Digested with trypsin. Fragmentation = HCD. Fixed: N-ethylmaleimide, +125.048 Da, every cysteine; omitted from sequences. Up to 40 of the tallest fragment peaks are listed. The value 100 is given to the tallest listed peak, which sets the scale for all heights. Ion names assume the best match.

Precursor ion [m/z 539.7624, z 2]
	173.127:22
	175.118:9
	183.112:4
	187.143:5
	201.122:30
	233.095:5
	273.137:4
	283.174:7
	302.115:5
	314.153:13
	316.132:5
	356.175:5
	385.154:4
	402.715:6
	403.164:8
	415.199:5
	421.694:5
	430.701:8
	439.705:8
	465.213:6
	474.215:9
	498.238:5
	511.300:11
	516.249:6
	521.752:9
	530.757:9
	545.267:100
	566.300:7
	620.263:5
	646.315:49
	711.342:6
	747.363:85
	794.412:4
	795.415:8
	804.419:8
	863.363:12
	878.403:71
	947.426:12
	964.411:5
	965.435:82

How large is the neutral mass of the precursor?
A neutral mass of 1077.510 Da follows from (m/z − 1.00728) × 2.

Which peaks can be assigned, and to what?
y5: 545.267
y7: 747.363
y9: 965.435
y8: 878.403
y6: 646.315
b2: 201.122
a2: 173.127
b3-H2O: 314.153
y9-H2O: 947.426
prec-H2O(2+): 530.757
y9-H2O(2+): 474.215
y1: 175.118
y8-H2O(2+): 430.701
y8(2+): 439.705
b5-H2O: 516.249
internal MT: 233.095
b4-H2O: 415.199
b2-H2O: 183.112
y5(2+): 273.137

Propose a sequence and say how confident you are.
ISMTTPSGER
Confidence: high
Runners-up: none found